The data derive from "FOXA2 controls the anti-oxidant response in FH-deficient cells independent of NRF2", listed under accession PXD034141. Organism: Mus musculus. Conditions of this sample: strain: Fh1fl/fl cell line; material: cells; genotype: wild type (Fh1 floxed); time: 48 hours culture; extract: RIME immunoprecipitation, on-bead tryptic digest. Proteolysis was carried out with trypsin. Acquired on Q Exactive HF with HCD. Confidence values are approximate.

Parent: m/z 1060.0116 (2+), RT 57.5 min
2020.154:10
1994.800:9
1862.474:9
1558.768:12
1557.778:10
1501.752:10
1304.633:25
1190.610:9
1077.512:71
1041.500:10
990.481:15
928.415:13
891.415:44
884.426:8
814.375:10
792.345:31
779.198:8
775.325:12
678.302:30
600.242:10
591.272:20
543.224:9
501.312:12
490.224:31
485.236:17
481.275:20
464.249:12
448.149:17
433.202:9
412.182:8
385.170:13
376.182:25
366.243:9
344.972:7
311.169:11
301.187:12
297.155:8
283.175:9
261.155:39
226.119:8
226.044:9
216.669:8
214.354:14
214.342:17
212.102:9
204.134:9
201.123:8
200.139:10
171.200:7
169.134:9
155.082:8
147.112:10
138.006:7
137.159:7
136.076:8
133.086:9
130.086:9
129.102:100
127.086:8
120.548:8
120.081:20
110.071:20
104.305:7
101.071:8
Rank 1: LSGDGMGPVNISVVNSTGGN[Deamidated]GGK with an M+1 precursor (prob. 90%)
Modifications: deamidation on N20; Chemical formula: C86H144N26O34S; Matched intensity: 61%; Precursor neutral mass: 2118.009 Da (M+1 peak); Order taken from the database: L1-S2, G3-M6, G7-V9
Identified fragments: [(127.086, "internal GP-CO"), (129.102, "y1-H2O"), (130.086, "y1-NH3"), (147.112, "y1"), (155.082, "internal GP"), (201.123, "b2"), (204.134, "y2"), (261.155, "y3"), (311.169, "internal PVN"), (376.182, "y4"), (412.182, "b5-H2O"), (433.202, "y5"), (490.224, "y6"), (543.224, "b6-H2O"), (591.272, "y7"), (600.242, "b7-H2O"), (678.302, "y8"), (775.325, "y9-NH3"), (792.345, "y9"), (814.375, "b9"), (891.415, "y10"), (928.415, "b10"), (990.481, "y11"), (1041.500, "b11"), (1077.512, "y12"), (1304.633, "y14"), (1557.778, "y17"), (1558.768, "y17 M+1")]